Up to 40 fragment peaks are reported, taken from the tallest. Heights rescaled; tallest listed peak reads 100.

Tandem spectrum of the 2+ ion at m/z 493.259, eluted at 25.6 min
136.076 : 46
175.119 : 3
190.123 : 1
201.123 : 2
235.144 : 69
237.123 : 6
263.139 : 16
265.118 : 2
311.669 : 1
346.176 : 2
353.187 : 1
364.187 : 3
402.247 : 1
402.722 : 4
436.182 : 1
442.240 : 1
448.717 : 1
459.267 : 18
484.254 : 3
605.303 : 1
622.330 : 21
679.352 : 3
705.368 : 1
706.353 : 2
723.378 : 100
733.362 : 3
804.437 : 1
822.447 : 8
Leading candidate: YVTYGNIR
Reliability: 0.99
Formula: C45H68N12O13
Explained intensity: 97%
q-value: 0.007
Observed mass: 984.503 Da
Interpreted peaks: Y immonium (136.08), y(1) (175.12), int. VT (201.12), a(2) (235.14), int. TY-CO (237.12), b(2) (263.14), int. TY (265.12), y(5)++ (311.67), b(3)-H2O (346.18), y(6)-H2O++ (353.19), b(3) (364.19), y(3) (402.25), y(7)-H2O++ (402.72), int. TYGN (436.18), y(4)-NH3 (442.24), y(4) (459.27), prec-H2O++ (484.25), y(5)-NH3 (605.30), y(5) (622.33), y(6)-H2O (705.37), y(6)-NH3 (706.35), y(6) (723.38), y(7)-H2O (804.44), y(7) (822.45)

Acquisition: Recorded for this sample: run type: standard; material: synthetic tryptic peptide pool. Fragmentation: HCD; instrument: Orbitrap Fusion ETD. The peptides are synthetic standards.